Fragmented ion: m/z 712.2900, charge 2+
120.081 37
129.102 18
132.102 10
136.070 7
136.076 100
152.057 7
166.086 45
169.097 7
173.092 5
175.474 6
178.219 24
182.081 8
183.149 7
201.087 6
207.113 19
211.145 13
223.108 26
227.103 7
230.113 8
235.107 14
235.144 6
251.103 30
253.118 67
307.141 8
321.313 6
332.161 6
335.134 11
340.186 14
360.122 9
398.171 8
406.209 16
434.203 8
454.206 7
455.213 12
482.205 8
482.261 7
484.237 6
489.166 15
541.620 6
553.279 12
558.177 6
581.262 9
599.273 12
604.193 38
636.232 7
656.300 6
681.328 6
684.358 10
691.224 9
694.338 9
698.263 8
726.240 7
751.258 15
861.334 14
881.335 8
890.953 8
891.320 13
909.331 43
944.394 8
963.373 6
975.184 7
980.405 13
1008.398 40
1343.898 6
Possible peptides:
1. FPM[Oxidation]DEDSAVYSF | near certain, 99%
Elemental formula: C64H86N12O23S
Mass error: +0.4 ppm
Cleavages seen: 6 of 11
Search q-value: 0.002
Source protein: von Willebrand factor A domain-containing protein 5A (VWA5A, O00534)
Location: 53-64
Taxon: Homo sapiens
Neutral mass: 1422.565 Da
Marked peaks: F immonium (120.081), Y immonium (136.076), y1 (166.086), internal-YS-CO (223.108), y2-H2O (235.107), internal-YS (251.103), y2 (253.118), internal-PM[Oxidation]D (360.122), y3-H2O (398.171), internal-PM[Oxidation]DE (489.166), internal-PM[Oxidation]DED (604.193), b5 (636.232), internal-PM[Oxidation]DEDS (691.224), b6 (751.258), a8 (881.335), b8-H2O (891.320), b8 (909.331), b9-CH4SO (944.394), a9 (980.405), b9 (1008.398)

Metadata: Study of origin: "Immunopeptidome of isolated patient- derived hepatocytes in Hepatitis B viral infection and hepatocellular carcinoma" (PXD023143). Sample source (organism): Homo sapiens. Recorded for this sample: extract: HLA-I bound peptides (immunoprecipitation). No digest: the peptides were measured without adding a protease. Mass spectrometer: Orbitrap Fusion Lumos. Fragmentation method: HCD.